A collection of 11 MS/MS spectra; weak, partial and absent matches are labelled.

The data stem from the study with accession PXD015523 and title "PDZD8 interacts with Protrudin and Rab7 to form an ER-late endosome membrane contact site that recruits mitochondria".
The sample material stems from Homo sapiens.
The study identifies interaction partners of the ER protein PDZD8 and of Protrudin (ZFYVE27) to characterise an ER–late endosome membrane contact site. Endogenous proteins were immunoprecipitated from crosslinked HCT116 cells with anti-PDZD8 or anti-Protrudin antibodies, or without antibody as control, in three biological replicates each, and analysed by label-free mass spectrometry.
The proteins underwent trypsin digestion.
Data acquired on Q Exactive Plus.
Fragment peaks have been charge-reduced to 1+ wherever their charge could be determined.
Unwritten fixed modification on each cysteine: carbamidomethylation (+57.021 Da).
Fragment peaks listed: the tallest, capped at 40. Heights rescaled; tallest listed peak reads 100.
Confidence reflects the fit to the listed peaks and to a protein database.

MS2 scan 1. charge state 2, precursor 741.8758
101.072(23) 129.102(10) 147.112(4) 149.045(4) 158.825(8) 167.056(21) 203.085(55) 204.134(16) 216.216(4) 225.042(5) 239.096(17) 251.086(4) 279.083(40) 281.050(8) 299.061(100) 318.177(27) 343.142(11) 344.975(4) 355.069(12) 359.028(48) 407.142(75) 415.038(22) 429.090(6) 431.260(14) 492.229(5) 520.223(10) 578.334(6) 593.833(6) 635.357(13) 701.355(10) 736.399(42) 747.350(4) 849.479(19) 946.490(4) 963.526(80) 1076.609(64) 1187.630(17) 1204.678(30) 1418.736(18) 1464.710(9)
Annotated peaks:
147.112 → y1 +K
204.134 → y2 +G
318.177 → y3 +N
431.260 → y4 +L
578.334 → y5 +F
635.357 → y6 +G
736.399 → y7 +T
849.479 → y8 +L
963.526 → y9 +N
1076.609 → y10 +I
1204.678 → y11 +Q
279.083 → b2 +M[+15.9949]M
407.142 → b3 +Q
520.223 → b4 +I
747.350 → b6 +NL
129.102 → y1-H2O
946.490 → y9-NH3
1187.630 → y11-NH3
593.833 → y11-H2O++
343.142 → b3-CH4SO
251.086 → a2
492.229 → a4
101.072 → imm Q
Hits: {"M[+15.9949]MQINLTGFLNGK": "possible, 55%", "MM[+15.9949]QINLTGFLNGK": "possible, 40%"}
Neutral mass: 1481.737 Da

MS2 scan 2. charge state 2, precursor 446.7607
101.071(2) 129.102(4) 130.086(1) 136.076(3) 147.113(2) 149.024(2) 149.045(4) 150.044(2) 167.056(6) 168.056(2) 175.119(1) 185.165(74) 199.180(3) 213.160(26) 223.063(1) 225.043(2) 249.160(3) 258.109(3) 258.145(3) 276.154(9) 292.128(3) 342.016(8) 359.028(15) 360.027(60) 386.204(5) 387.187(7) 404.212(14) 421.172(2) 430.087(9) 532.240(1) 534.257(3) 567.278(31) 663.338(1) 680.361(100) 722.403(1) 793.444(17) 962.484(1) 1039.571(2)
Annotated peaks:
147.113 → y1 +K
276.154 → y2 +E
404.212 → y3 +Q
567.278 → y4 +Y
680.361 → y5 +I
793.444 → y6 +I
213.160 → b2 +VI
129.102 → y1-H2O
130.086 → y1-NH3
258.145 → y2-H2O
386.204 → y3-H2O
387.187 → y3-NH3
663.338 → y5-NH3
185.165 → a2
258.109 → internal-QE
292.128 → internal-YQ
421.172 → internal-YQE
534.257 → internal-IYQE
101.071 → imm Q
136.076 → imm Y
Hits: {"VIIYQEK": "confident, 99%"}
Chemical formula: C42H69N9O12
Monoisotopic mass: 891.5066 Da
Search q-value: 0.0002
Neutral mass: 891.507 Da
Stretches of unproven order: none

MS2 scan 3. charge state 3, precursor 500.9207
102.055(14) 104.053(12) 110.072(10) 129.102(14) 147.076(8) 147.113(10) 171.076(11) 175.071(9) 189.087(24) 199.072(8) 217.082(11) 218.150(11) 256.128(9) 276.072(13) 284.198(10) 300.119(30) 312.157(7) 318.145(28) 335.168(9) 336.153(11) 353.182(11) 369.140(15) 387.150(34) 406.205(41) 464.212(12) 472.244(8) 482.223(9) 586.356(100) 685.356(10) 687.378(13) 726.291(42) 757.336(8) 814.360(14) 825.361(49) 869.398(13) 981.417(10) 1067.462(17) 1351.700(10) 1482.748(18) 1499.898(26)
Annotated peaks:
147.113 → y1 +K
218.150 → y2 +A
586.356 → y6
685.356 → y14++
757.336 → b7
814.360 → b8 +G
129.102 → y1-H2O
1351.700 → y14-H2O
256.128 → internal-GTP
102.055 → imm E
104.053 → imm M
Hits: {"MGRPEGEGTPGLTAK": "probable, 90%"}
Chemical formula: C62H105N19O22S
Monoisotopic mass: 1499.7402 Da
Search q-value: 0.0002
Neutral mass: 1499.740 Da
Stretches of unproven order: G2-E7, P10-T13

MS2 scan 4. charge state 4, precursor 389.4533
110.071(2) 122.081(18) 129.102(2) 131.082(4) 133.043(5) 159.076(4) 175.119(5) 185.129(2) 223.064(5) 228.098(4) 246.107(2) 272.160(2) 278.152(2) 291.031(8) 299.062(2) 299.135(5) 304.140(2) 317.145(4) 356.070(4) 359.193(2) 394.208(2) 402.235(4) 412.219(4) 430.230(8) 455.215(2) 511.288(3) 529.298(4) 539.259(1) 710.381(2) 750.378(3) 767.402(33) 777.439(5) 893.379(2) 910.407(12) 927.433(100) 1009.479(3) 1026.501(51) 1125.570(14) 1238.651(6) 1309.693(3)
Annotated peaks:
175.119 → y1 +R
710.381 → y6
767.402 → y7 +G
927.433 → y8 +C
1026.501 → y9 +V
1125.570 → y10 +V
1238.651 → y11 +L
1309.693 → y12 +A
159.076 → b2 +AS
246.107 → b3 +S
317.145 → b4 +A
430.230 → b5 +L
529.298 → b6 +V
750.378 → y7-NH3
910.407 → y8-NH3
1009.479 → y9-NH3
228.098 → b3-H2O
299.135 → b4-H2O
412.219 → b5-H2O
511.288 → b6-H2O
131.082 → a2
402.235 → a5
185.129 → internal-AL
272.160 → internal-SAL
359.193 → internal-SSAL
110.071 → imm H
133.043 → imm C(cam)
Hits: {"ASSALVVCGGQGHRR": "confident, 99%"}
Chemical formula: C62H107N25O20S
Monoisotopic mass: 1553.7845 Da
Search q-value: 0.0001
Neutral mass: 1553.784 Da
Stretches of unproven order: A1-S2, G10-R14

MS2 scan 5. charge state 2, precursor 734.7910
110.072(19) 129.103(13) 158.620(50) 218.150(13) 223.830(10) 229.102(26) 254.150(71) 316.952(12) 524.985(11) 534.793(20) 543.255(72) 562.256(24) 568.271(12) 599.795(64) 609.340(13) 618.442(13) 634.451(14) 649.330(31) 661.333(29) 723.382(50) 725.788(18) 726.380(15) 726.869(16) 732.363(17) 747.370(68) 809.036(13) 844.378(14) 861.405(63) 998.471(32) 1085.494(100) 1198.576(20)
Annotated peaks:
661.333 → y5
732.363 → y6 +A
725.788 → prec-H2O++
Hits: {"[+42.0106]-MGDEM[+15.9949]DAM[+15.9949]IPER": "possible, 55%", "[+42.0106]-M[+15.9949]GDEMDAM[+15.9949]IPER": "unlikely, 5%", "other": "possible, 40%"}
Neutral mass: 1467.567 Da

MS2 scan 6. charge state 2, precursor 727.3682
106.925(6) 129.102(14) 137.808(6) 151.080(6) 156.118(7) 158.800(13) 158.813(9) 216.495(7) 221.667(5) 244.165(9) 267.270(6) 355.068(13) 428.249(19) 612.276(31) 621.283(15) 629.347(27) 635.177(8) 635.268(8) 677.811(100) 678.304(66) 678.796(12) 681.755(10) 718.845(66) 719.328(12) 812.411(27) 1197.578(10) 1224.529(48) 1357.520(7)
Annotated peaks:
244.165 → y2 +PK
428.249 → y4 +PS
812.411 → y8
1197.578 → y11 +QQE
129.102 → y1-H2O
718.845 → prec-NH3++
Hits: {"KQQQEPTGEPSPK": "probable, 90%"}
Chemical formula: C61H100N18O23
Monoisotopic mass: 1452.7209 Da
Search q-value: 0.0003
Neutral mass: 1452.722 Da
Stretches of unproven order: K1-Q2, Q3-E5, P6-E9, P10-S11, P12-K13

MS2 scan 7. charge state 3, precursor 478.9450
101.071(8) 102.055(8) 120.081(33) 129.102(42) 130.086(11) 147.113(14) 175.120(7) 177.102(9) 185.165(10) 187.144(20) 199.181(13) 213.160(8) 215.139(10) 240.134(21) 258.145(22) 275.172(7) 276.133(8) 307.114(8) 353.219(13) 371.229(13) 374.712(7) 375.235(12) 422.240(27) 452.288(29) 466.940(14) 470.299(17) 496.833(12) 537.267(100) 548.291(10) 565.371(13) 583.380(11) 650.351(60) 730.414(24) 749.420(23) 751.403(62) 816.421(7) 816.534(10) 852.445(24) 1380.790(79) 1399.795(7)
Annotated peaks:
147.113 → y1 +K
275.172 → y2 +Q
422.240 → y3 +F
537.267 → y4 +D
650.351 → y5 +L
751.403 → y6 +T
852.445 → y7 +T
258.145 → b2 +EK
371.229 → b3 +L
470.299 → b4 +V
583.380 → b5 +L
129.102 → y1-H2O
130.086 → y1-NH3
240.134 → b2-H2O
353.219 → b3-H2O
452.288 → b4-H2O
565.371 → b5-H2O
102.055 → a1
185.165 → internal-LV-CO
187.144 → internal-LT-CO
213.160 → internal-LV
215.139 → internal-LT
276.133 → internal-FQ
101.071 → imm Q
120.081 → imm F
Hits: {"EKLVLTTLDFQK": "confident, 99%"}
Chemical formula: C66H111N15O20
Monoisotopic mass: 1433.8130 Da
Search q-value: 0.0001
Neutral mass: 1433.813 Da
Stretches of unproven order: E1-K2

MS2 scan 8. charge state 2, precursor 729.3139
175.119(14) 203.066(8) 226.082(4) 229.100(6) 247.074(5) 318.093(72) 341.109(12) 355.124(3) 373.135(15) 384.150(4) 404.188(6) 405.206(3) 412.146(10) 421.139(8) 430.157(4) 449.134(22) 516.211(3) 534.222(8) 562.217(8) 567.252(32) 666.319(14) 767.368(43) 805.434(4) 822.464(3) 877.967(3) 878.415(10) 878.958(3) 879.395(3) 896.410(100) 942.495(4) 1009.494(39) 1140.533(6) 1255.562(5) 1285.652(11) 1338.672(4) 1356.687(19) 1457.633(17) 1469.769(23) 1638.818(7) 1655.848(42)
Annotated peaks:
175.119 → y1 +R
404.188 → y3 +ND
567.252 → y4 +Y
666.319 → y5 +V
767.368 → y6 +T
896.410 → y7 +E
1009.494 → y8 +I
1140.533 → y9 +M
1255.562 → y10 +D
203.066 → b2 +SD
318.093 → b3 +D
449.134 → b4 +M
562.217 → b5 +I
421.139 → a4
534.222 → a5
247.074 → internal-DM
Hits: {"SDDMIETVYNDR": "confident, 99%"}
Chemical formula: C59H92N16O25S
Monoisotopic mass: 1456.6140 Da
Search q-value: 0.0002
Neutral mass: 1456.613 Da
Stretches of unproven order: S1-D2, N10-D11

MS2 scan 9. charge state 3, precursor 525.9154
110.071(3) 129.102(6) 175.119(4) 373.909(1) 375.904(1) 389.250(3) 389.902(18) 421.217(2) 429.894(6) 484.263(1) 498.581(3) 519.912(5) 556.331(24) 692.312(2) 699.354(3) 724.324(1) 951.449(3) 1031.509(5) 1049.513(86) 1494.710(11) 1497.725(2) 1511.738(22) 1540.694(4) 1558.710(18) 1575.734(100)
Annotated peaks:
175.119 → y1 +R
389.250 → y3 +TI
421.217 → y8++
724.324 → y13++
692.312 → b13-H2O++
519.912 → prec-H2O+++
1575.734 → prec
110.071 → imm H
Hits: {"KGM[+15.9949]WSEGNGSHTIR": "probable, 90%"}
Chemical formula: C65H102N22O22S
Monoisotopic mass: 1574.7260 Da
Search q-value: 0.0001
Neutral mass: 1574.724 Da
Stretches of unproven order: G2-E6, G7-H11, T12-I13

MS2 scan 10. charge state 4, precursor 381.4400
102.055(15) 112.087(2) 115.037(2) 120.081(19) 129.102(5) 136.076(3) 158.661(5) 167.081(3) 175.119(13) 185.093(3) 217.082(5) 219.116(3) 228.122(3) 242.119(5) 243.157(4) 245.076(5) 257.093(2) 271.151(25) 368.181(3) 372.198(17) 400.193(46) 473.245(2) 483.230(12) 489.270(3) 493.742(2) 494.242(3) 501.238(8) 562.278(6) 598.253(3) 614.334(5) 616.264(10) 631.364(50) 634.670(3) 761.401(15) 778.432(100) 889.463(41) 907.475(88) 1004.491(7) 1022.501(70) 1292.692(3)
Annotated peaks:
175.119 → y1 +R
631.364 → y5
778.432 → y6 +F
907.475 → y7 +E
1022.501 → y8 +D
562.278 → y9++ +T
271.151 → b3 +RGG
400.193 → b4 +E
501.238 → b5 +T
616.264 → b6 +D
614.334 → y5-NH3
761.401 → y6-NH3
889.463 → y7-H2O
1004.491 → y8-H2O
483.230 → b5-H2O
242.119 → b5-H2O++
598.253 → b6-H2O
243.157 → a3
372.198 → a4
473.245 → a5
217.082 → internal-TD
245.076 → internal-DE
102.055 → imm E
112.087 → imm R-NH3
120.081 → imm F
Hits: {"RGGETDEFSNVRR": "confident, 99%"}
Chemical formula: C61H99N23O23
Monoisotopic mass: 1521.7284 Da
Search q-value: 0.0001
Neutral mass: 1521.731 Da
Stretches of unproven order: R1-G3, S9-R12

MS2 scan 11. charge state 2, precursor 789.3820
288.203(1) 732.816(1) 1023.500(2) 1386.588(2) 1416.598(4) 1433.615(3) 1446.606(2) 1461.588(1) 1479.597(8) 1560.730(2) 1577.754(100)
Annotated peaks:
288.203 → y2 +LR
1023.500 → y8
1577.754 → prec
Hits: {"GERPDYKGEEELR": "possible, 60%", "other": "possible, 40%"}
Neutral mass: 1576.749 Da